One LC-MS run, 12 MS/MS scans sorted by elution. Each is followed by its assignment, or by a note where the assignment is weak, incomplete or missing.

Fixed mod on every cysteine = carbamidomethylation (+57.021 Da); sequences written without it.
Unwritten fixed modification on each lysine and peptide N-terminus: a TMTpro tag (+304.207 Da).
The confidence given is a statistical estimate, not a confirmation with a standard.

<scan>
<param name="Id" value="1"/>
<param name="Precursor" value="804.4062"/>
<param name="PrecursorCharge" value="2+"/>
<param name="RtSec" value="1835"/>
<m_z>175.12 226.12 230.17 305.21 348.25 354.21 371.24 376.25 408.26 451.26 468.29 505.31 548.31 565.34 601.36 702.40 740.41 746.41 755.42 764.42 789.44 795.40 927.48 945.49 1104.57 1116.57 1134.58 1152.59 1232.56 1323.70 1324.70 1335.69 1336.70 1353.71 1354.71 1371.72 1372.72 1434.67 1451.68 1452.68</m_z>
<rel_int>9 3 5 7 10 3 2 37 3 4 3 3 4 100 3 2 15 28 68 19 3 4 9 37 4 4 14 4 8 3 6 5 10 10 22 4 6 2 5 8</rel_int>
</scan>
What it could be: {"APQTSSS(ph)PPPVR": "85%", "APQTSS(ph)SPPPVR": "10%"}
Ion assignments, assuming the first: y1+ at 175.12 | y3+ at 371.24 | y4+ at 468.29 | y5+ at 565.34 | y11+ at 1232.56 | b1+ at 376.25 | b3+ at 601.36 | b4+ at 702.40 | b5+ at 789.44 | y3-NH3+ at 354.21 | y4-NH3+ at 451.26 | y5-NH3+ at 548.31 | y11-H3PO4+ at 1134.58 | b7-H3PO4+ at 945.49 | a1+ at 348.25 | p-H3PO4++ at 755.42 | p-H2O++ at 795.40 | PQ internal at 226.12 | whole tag at 305.21

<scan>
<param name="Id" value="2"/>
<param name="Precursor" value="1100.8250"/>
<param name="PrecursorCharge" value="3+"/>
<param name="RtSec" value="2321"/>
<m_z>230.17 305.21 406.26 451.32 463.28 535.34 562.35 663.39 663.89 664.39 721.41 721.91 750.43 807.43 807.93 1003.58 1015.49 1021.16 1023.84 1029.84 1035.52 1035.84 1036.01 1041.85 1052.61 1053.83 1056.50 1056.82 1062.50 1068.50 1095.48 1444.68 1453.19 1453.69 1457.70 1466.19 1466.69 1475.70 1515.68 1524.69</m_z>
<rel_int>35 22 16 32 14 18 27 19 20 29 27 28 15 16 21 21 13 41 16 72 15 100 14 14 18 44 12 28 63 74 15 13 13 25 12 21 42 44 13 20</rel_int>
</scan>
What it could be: {"TGVTSTS(ph)DS(ph)EEEGDDQEGEKK": "65%", "TGVTST(ph)SDS(ph)EEEGDDQEGEKK": "25%", "TGVTS(ph)TSDS(ph)EEEGDDQEGEKK": "5%"}
Ion assignments, assuming the first: y1+ at 451.32 | y4++ at 535.34 | y6++ at 663.89 | y7++ at 721.41 | y9++ at 807.43 | b1+ at 406.26 | b2+ at 463.28 | b3+ at 562.35 | b4+ at 663.39 | b5+ at 750.43 | b8-H3PO4+ at 1035.52 | whole tag at 305.21 | y6++ isotope at 664.39 | y7++ isotope at 721.91 | y9++ isotope at 807.93

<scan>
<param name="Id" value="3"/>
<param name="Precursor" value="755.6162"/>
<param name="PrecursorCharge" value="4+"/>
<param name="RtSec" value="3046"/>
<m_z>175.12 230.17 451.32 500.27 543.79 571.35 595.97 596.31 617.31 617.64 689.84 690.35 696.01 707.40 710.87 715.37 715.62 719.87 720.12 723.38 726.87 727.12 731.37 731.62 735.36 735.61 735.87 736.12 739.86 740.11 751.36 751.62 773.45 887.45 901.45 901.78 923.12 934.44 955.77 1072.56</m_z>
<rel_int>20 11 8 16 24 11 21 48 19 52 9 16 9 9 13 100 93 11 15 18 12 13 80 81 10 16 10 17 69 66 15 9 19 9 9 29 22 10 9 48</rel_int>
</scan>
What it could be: {"SRPTPQDYEM(ox)RVS(ph)PSDTTPLVSR": "70%", "SRPTPQDY(ph)EM(ox)RVSPSDTTPLVSR": "15%", "something else": "15%"}
Ion assignments, assuming the first: y1+ at 175.12 | y5+ at 571.35 | y7+ at 773.45 | y10+ at 1072.56 | b7++ at 543.79 | b9++ at 689.84 | p-NH3++++ at 751.36 | p-NH3++++ isotope at 751.62

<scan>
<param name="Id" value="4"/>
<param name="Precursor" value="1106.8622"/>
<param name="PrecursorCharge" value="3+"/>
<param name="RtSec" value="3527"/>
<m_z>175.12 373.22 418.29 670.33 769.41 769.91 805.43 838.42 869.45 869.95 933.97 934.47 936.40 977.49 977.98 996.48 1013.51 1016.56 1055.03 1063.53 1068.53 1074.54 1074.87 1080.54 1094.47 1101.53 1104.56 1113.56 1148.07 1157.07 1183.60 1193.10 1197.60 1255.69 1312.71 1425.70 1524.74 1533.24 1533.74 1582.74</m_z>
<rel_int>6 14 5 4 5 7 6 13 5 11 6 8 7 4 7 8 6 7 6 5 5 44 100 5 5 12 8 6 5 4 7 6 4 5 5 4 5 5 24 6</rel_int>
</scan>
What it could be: {"ISREPEPAAGPQAEESATVSAPAPMS(ph)PTR": "99%"}
Ion assignments: y1+ at 175.12 | y3+ at 373.22 | y8+ at 936.40 | y10+ at 1094.47 | b1+ at 418.29 | b6+ at 1016.56 | b9+ at 1255.69 | b10+ at 1312.71 | b12++ at 769.41 | b14++ at 869.45 | b15++ at 933.97 | b16++ at 977.49 | b18++ at 1063.53 | y6-H3PO4+ at 670.33 | y8-H3PO4+ at 838.42 | y10-H3PO4+ at 996.48 | b19-NH3++ at 1104.56 | b20-NH3++ at 1148.07 | b12++ isotope at 769.91 | b15++ isotope at 934.47 | b16++ isotope at 977.98

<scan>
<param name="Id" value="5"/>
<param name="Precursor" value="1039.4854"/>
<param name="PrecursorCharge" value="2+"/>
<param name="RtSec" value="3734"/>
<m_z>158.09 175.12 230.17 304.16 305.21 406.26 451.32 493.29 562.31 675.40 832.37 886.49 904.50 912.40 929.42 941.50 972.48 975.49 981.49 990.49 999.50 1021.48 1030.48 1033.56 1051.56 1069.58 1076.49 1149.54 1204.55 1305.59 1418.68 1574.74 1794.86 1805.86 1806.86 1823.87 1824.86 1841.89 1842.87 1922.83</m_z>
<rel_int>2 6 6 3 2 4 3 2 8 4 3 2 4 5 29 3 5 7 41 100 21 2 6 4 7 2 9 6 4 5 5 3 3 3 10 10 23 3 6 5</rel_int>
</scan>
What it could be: {"TSS(ph)LTQFPPSQSEER": "98%"}
Ion assignments: y1+ at 175.12 | y2+ at 304.16 | y7+ at 832.37 | y8+ at 929.42 | y9+ at 1076.49 | y10+ at 1204.55 | y11+ at 1305.59 | y12+ at 1418.68 | b1+ at 406.26 | b2+ at 493.29 | b7+ at 1149.54 | y1-NH3+ at 158.09 | y8-NH3+ at 912.40 | y14-H3PO4+ at 1574.74 | b3-H3PO4+ at 562.31 | b4-H3PO4+ at 675.40 | b6-H3PO4+ at 904.50 | b7-H3PO4+ at 1051.56 | b14-H3PO4+ at 1805.86 | p-H3PO4++ at 990.49 | p-H2O++ at 1030.48 | whole tag at 305.21

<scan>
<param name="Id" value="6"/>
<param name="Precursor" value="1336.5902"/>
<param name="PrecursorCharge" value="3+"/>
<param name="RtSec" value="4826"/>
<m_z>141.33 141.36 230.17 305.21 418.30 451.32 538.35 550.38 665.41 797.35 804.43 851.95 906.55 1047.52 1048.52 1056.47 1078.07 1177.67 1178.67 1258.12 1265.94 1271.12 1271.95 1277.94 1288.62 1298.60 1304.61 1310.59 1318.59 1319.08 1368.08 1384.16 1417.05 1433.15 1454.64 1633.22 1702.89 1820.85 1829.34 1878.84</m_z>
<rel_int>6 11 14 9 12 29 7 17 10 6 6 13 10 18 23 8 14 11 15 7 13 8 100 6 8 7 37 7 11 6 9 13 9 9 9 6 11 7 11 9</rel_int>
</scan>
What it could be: {"LQEEQDGGS(ph)SDEDRAGPAPPGAS(ph)DGVDIQDVK": "40%", "LQEEQDGGSS(ph)DEDRAGPAPPGAS(ph)DGVDIQDVK": "35%", "LQEEQDGGS(ph)S(ph)DEDRAGPAPPGASDGVDIQDVK": "15%"}
Ion assignments, assuming the first: y1+ at 451.32 | y2+ at 550.38 | y3+ at 665.41 | y5+ at 906.55 | y8+ at 1177.67 | b1+ at 418.30 | b4+ at 804.43 | b6+ at 1047.52 | whole tag at 305.21 | b6+ isotope at 1048.52 | y8+ isotope at 1178.67

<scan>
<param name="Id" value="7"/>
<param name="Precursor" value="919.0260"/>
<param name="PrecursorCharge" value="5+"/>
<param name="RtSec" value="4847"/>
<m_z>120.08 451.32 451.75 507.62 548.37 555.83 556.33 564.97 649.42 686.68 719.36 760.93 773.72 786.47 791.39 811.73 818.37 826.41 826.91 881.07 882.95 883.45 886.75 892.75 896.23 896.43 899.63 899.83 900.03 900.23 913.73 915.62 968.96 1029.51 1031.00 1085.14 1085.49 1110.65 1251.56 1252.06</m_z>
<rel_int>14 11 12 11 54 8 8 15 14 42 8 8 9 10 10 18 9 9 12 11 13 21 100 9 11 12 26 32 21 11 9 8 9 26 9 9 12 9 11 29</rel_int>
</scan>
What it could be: {"TRQPDAKDGDSYDPYDFS(ph)DTEEEMPQVHTPK": "55%", "TRQPDAKDGDSYDPYDFSDT(ph)EEEMPQVHTPK": "20%", "TRQPDAKDGDSYDPY(ph)DFSDTEEEMPQVHTPK": "10%", "something else": "15%"}
Ion assignments, assuming the first: y1+ at 451.32 | y2+ at 548.37 | y3+ at 649.42 | y4+ at 786.47 | y7+ at 1110.65 | y7++ at 555.83 | b5++ at 451.75 | b8++ at 760.93 | b8+++ at 507.62 | b10+++ at 564.97 | b13++ at 1029.51 | b13+++ at 686.68 | b16+++ at 811.73 | y15-H3PO4++ at 1031.00 | p-NH3^5 at 915.62 | imm F at 120.08 | y7++ isotope at 556.33

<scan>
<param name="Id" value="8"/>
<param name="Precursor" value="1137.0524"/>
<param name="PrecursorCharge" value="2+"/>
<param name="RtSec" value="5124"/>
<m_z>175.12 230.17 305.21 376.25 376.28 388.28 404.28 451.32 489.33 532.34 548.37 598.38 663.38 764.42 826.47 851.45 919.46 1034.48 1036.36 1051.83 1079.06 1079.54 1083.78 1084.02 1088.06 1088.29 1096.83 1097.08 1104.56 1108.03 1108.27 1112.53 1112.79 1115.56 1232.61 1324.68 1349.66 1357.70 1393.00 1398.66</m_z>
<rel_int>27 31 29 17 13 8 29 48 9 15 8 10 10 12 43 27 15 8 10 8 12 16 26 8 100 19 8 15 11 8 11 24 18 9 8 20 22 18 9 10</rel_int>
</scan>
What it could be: {"VQMTSPSSTGS(ph)PMFK": "75%", "VQMTSPSS(ph)TGSPMFK": "10%", "VQMTSPS(ph)STGSPMFK": "5%"}
Ion assignments, assuming the first: y1+ at 451.32 | y2+ at 598.38 | y4+ at 826.47 | b1+ at 404.28 | b2+ at 532.34 | b3+ at 663.38 | b4+ at 764.42 | b5+ at 851.45 | y10-H3PO4+ at 1324.68 | b8-H2O+ at 1104.56 | b11-H3PO4+ at 1349.66 | a1+ at 376.28 | p-H3PO4++ at 1088.06 | whole tag at 305.21

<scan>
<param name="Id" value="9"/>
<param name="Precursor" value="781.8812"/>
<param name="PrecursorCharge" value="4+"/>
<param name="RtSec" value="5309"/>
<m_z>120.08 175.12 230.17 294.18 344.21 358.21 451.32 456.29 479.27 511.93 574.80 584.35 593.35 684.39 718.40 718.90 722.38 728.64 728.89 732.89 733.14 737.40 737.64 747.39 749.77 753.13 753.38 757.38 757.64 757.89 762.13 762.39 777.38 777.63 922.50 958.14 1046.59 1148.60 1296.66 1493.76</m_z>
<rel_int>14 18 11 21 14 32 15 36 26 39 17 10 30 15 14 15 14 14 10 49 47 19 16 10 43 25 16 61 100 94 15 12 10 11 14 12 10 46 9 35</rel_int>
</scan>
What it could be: {"RGS(ph)QPSTPRLS(ph)PTFPESIEHPLAR": "80%", "something else": "20%"}
Ion assignments: y1+ at 175.12 | y4+ at 456.29 | y5+ at 593.35 | y6+ at 722.38 | y8+ at 922.50 | y10+ at 1148.60 | y10++ at 574.80 | y13+ at 1493.76 | y13++ at 747.39 | b3-H3PO4++ at 294.18 | b4-H3PO4++ at 358.21 | p-H3PO4++++ at 757.38 | p-H2O++++ at 777.38 | p-NH3++++ at 777.63 | imm F at 120.08 | p-H3PO4++++ isotope at 757.64 | p-H3PO4++++ 2nd isotope at 757.89

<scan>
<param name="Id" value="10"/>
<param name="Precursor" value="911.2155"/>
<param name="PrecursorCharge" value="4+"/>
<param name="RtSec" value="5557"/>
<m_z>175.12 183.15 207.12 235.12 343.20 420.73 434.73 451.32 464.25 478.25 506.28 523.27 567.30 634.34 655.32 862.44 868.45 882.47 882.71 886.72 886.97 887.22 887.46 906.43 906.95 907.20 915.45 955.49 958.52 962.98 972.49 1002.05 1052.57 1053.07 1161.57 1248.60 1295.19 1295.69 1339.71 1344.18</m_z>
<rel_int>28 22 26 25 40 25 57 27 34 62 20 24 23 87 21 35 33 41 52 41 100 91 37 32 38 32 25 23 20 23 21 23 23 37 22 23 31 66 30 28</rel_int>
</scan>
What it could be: {"NSQPHSPTSSLTSGGSLPLLQSPPSTRLS(ph)PAR": "55%", "NSQPHSPTSSLTSGGSLPLLQSPPS(ph)TRLSPAR": "10%", "NSQPHSPTSSLTSGGSLPLLQS(ph)PPSTRLSPAR": "10%", "NSQPHSPTSSLTSGGSLPLLQSPPST(ph)RLSPAR": "5%", "something else": "20%"}
Ion assignments, assuming the first: y1+ at 175.12 | y3+ at 343.20 | y10+ at 1161.57 | y11+ at 1248.60 | y15+++ at 567.30 | y26++ at 1344.18 | b2+ at 506.28 | b3+ at 634.34 | b5+ at 868.45 | b5++ at 434.73 | b6+ at 955.49 | b6++ at 478.25 | b16++ at 915.45 | y19-H3PO4++ at 958.52 | y20-H3PO4++ at 1002.05 | y21-H3PO4++ at 1052.57 | y26-H3PO4++ at 1295.19 | b10-H2O++ at 655.32 | b16-H2O++ at 906.43 | b17-H2O++ at 962.98 | p-H3PO4++++ at 886.72 | p-NH3++++ at 906.95 | PH-CO internal at 207.12 | PH internal at 235.12 | p-H3PO4++++ isotope at 886.97 | p-H3PO4++++ 2nd isotope at 887.22 | p-NH3++++ isotope at 907.20 | y21-H3PO4++ isotope at 1053.07 | y26-H3PO4++ isotope at 1295.69

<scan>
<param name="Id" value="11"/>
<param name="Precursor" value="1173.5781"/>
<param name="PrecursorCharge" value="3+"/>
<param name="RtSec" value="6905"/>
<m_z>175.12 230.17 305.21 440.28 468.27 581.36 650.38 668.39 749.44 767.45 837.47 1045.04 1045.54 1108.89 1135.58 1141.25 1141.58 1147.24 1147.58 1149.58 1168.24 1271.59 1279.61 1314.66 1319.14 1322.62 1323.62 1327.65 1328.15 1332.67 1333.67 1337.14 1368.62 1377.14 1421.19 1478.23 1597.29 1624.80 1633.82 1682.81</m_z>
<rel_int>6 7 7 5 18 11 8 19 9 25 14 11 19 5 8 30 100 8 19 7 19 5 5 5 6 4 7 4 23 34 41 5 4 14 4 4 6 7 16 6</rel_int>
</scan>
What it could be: {"YLSVPPSPNISTSESRS(ph)PPEGDTTLFLSR": "50%", "YLSVPPS(ph)PNISTSESRSPPEGDTTLFLSR": "30%", "something else": "20%"}
Ion assignments, assuming the first: y1+ at 175.12 | y7+ at 837.47 | y12+ at 1332.67 | b1+ at 468.27 | b2+ at 581.36 | b3+ at 668.39 | b4+ at 767.45 | y12-H2O+ at 1314.66 | y25-H3PO4++ at 1327.65 | b3-H2O+ at 650.38 | b4-H2O+ at 749.44 | b17-H3PO4++ at 1045.04 | a1+ at 440.28 | whole tag at 305.21 | b17-H3PO4++ isotope at 1045.54 | y12+ isotope at 1333.67

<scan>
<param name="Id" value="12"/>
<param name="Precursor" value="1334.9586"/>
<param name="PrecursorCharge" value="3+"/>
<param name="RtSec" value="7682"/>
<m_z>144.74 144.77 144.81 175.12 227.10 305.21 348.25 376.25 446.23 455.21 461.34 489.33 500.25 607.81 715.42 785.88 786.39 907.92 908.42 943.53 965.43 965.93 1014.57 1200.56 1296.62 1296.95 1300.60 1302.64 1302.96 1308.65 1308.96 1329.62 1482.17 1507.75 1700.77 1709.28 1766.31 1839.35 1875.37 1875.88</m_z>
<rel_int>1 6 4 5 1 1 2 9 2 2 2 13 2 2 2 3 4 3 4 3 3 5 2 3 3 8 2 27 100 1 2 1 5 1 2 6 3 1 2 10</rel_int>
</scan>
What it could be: {"AIPELDAYEAEGLALDDEDVEELTAS(ph)QREAAER": "85%", "something else": "15%"}
Ion assignments: y1+ at 175.12 | y4+ at 446.23 | b1+ at 376.25 | b2+ at 489.33 | b4+ at 715.42 | b6+ at 943.53 | b7+ at 1014.57 | y9-H3PO4++ at 500.25 | y14-H3PO4++ at 785.88 | y16-H3PO4++ at 907.92 | y17-H3PO4++ at 965.43 | a1+ at 348.25 | a2+ at 461.34 | PELD internal at 455.21 | whole tag at 305.21 | y16-H3PO4++ isotope at 908.42 | y17-H3PO4++ isotope at 965.93

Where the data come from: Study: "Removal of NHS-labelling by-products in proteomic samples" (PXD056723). Species in the dataset: Homo sapiens and Bos taurus. Digested with trypsin. Instrument: Orbitrap Ascend, HCD.